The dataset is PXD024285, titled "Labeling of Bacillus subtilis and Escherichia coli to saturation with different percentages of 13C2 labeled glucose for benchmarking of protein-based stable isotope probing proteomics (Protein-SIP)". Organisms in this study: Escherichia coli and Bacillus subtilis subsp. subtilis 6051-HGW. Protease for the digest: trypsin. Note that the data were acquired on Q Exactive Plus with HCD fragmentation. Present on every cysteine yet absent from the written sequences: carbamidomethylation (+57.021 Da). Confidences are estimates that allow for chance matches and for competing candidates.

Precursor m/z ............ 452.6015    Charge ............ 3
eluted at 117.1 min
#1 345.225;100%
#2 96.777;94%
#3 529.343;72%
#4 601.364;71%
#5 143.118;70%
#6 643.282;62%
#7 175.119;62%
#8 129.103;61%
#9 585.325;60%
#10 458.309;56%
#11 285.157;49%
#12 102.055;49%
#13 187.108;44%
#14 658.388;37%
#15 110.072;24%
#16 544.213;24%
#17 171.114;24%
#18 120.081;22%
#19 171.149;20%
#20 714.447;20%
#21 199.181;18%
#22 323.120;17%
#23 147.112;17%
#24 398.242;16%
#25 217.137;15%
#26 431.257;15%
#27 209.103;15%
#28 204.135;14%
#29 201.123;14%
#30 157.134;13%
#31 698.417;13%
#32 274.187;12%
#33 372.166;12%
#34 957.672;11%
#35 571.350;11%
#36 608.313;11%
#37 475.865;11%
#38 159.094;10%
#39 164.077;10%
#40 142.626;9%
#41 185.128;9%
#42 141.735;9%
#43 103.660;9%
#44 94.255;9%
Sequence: DVKIEIEAIAVR
Conf.: 90%
Could also be: DVKLEIEAIAVR (10%)
Mods: none | Formula: C60H106N16O19 | Matched intensity: 38% | Backbone bonds with an ion: 8 of 11 | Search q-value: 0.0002 | Order not fixed by the main ion series: D1-V2, K3-E5
Matched peaks for the leading candidate: 175.119 is y1+, 274.187 is y2+, 345.225 is y3+, 458.309 is y4+, 529.343 is y5+, 658.388 is y6+, 571.350 is y10++, 585.325 is b5+, 187.108 is a2+, 102.055 is imm(E)